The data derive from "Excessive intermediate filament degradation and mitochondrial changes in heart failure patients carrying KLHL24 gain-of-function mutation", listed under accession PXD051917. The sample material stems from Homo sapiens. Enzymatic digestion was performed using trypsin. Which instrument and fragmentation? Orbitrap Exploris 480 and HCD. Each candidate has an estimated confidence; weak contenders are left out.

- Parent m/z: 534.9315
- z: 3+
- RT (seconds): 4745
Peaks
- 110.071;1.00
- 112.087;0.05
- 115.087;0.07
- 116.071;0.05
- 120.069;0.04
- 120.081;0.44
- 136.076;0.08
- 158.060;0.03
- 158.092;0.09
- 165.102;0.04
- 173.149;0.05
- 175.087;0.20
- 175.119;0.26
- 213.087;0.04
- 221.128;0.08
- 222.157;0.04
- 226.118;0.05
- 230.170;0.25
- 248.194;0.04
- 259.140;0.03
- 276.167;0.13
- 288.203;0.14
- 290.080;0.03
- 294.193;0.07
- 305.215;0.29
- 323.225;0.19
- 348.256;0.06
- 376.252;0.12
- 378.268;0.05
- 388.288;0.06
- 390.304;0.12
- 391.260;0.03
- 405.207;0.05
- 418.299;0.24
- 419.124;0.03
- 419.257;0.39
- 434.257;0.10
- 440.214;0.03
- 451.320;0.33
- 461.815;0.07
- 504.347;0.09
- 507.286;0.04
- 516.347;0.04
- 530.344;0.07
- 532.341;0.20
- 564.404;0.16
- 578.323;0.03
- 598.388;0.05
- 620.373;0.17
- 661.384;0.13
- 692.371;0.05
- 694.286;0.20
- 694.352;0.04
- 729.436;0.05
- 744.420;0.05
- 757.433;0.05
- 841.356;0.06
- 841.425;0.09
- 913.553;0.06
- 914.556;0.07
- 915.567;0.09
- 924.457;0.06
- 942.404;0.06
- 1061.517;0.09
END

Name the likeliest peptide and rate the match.
[TMTpro]-NLETFC[Carbamidomethyl]EETR
Confidence: near certain

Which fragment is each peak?
mz,ion
175.119,y1 +R
276.167,y2 +T
405.207,y3 +E
694.286,y5 +C[Carbamidomethyl]E
841.356,y6 +F
942.404,y7 +T
419.257,b1 +[TMTpro]-N
532.341,b2 +L
661.384,b3 +E
158.092,y1-17
259.140,y2-17
744.420,b4-18
391.260,a1
504.347,a2
419.124,int(C[Carbamidomethyl]EE)
112.087,imm(R-17)
120.081,imm(F)
305.215,cleaved tag

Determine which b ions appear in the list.
b1, b2 and b3.